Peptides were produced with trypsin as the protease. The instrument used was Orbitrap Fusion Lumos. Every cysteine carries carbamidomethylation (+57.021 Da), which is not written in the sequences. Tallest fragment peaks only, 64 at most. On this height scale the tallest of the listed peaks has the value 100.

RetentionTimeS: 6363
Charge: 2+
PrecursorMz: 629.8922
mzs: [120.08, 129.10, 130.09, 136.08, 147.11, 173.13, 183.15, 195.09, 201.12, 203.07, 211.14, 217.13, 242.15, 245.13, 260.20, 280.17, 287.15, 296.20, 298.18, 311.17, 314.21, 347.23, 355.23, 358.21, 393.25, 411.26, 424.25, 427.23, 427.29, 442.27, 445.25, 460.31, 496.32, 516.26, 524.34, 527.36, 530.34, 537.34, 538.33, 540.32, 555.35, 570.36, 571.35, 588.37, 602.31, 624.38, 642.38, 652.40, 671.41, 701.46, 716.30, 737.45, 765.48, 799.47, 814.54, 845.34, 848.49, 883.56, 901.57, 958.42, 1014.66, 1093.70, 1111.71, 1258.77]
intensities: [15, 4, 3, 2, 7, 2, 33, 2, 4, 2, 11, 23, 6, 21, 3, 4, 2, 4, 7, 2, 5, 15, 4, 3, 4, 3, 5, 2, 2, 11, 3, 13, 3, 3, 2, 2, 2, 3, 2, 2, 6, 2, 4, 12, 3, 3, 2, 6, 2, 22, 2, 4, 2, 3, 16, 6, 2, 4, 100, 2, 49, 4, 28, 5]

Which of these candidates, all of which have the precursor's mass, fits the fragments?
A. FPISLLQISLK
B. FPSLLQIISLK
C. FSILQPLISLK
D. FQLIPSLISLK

A, FPISLLQISLK. Totals of matched b and y ions: 15 for A, 11 for B, 6 for C and 6 for D.

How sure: 99%
Fragment assignments:
* 129.10 = y1-18
* 130.09 = y1-17
* 147.11 = y1
* 173.13 = IS-28 internal
* 183.15 = PI-28 internal
* 201.12 = IS internal
* 211.14 = PI internal
* 217.13 = a2
* 242.15 = LQ internal
* 245.13 = b2
* 260.20 = y2
* 280.17 = PIS-18 internal
* 296.20 = ISL-18 internal
* 298.18 = PIS internal
* 314.21 = ISL internal
* 347.23 = y3
* 355.23 = LLQ internal
* 358.21 = b3
* 411.26 = PISL internal
* 427.23 = b4-18
* 427.29 = ISLL internal
* 442.27 = SLLQ internal
* 445.25 = b4
* 460.31 = y4
* 524.34 = PISLL internal
* 540.32 = b5-18
* 570.36 = y5-18
* 571.35 = y5-17
* 588.37 = y5
* 652.40 = PISLLQ internal
* 671.41 = b6
* 701.46 = y6
* 799.47 = b7
* 814.54 = y7
* 883.56 = y8-18
* 901.57 = y8
* 1014.66 = y9
* 1093.70 = y10-18
* 1111.71 = y10